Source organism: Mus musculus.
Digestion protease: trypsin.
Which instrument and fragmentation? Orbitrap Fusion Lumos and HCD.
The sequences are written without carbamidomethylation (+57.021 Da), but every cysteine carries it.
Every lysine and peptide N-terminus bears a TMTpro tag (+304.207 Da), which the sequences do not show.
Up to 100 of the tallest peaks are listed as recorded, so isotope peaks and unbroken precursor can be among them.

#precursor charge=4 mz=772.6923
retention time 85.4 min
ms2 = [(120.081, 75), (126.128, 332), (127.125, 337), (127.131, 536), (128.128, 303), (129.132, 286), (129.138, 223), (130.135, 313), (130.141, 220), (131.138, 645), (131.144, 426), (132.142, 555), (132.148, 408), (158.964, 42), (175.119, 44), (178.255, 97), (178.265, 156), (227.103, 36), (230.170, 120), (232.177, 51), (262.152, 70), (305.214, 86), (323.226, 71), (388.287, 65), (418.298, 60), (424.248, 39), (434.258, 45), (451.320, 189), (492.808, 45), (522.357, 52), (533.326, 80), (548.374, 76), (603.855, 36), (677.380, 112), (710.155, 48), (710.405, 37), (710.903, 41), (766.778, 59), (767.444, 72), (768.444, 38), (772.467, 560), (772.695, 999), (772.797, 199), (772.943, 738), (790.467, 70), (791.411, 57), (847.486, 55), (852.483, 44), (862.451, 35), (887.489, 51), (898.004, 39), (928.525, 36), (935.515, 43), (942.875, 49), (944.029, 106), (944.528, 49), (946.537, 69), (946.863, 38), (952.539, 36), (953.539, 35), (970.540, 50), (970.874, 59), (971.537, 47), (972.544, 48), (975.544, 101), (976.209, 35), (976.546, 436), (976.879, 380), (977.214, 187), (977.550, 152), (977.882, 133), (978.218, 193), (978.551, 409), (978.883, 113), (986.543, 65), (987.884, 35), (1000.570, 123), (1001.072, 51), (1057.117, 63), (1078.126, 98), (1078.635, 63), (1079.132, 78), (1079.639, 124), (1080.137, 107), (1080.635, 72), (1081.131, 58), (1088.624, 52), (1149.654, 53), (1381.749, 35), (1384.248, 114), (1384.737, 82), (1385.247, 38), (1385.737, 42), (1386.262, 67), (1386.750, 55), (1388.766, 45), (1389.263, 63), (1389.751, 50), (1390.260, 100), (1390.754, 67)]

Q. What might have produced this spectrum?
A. LN[Deamidated]SGLGQLILKEEMEKESR
Confidence in the match: secure
Runners-up: nothing close

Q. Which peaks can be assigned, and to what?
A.
- 126.128: reporter ion
- 127.125: reporter ion
- 127.131: reporter ion
- 128.128: reporter ion
- 129.132: reporter ion
- 129.138: reporter ion
- 130.135: reporter ion
- 130.141: reporter ion
- 131.138: reporter ion
- 131.144: reporter ion
- 132.142: reporter ion
- 132.148: reporter ion
- 175.119: y1
- 262.152: y2
- 305.214: tag ion
- 418.298: b1
- 533.326: b2
- 677.380: b4
- 766.778: y14 3+
- 772.695: precursor 4+
- 772.943: precursor 4+ 13C
- 790.467: b5
- 847.486: b6
- 852.483: y17 3+
- 887.489: y9 2+
- 935.515: y5-NH3
- 942.875: b17 3+
- 944.029: y10 2+
- 944.528: y10 2+ 13C
- 952.539: y5
- 953.539: y5 13C
- 975.544: b7
- 1000.570: y11 2+
- 1001.072: y11 2+ 13C
- 1057.117: y12 2+
- 1088.624: b8
- 1149.654: y14 2+

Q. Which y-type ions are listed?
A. y1, y2, y5, y9, y10, y11, y12, y14 and y17.

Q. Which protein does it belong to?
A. Actin-binding LIM protein 1 (Ablim1, Q8K4G5), residues 694 to 712.

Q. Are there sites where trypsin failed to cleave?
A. The sequence shows 2: after K11 and K16.

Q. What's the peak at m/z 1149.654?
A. Peak m/z 1149.654 -> y14 2+: the last 14 residues (GQLILKEEMEKESR), charge 2+.